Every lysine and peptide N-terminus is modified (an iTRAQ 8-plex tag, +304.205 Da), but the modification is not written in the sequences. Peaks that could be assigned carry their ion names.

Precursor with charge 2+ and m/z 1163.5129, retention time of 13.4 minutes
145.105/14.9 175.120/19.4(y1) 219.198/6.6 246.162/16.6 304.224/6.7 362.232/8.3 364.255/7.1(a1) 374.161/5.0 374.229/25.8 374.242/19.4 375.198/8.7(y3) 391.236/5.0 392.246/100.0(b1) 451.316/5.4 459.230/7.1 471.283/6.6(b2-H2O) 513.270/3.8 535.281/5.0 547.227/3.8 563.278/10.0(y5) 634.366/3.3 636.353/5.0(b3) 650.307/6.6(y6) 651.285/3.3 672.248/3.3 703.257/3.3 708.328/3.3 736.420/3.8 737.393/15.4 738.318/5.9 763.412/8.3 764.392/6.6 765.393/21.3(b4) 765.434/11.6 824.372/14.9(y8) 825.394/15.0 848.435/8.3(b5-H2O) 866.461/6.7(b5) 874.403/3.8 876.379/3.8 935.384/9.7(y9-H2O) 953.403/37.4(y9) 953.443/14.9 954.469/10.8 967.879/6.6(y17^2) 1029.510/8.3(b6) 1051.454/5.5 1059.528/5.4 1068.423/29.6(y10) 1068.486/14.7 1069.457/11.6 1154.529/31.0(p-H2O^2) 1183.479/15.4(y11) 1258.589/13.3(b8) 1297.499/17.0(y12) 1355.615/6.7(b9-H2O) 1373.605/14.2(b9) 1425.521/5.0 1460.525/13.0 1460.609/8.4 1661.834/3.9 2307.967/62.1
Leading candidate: SPFETYNDDESSSSTEAR (prob. 0.99)
Formula: C89[13C]7H144N25[15N]O41
Precursor error: -3.2 ppm
Explained intensity: 52%
Backbone bonds with an ion: 13 of 17
Source protein: Protein TIC 40, chloroplastic (Ahy_A01g004188, A0A445EVK2)
Observed mass: 2325.011 Da

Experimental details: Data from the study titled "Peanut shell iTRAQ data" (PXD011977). Sample species: Arachis hypogaea. The proteins had been digested by trypsin. The experiment used TripleTOF 5600 as its mass spectrometer.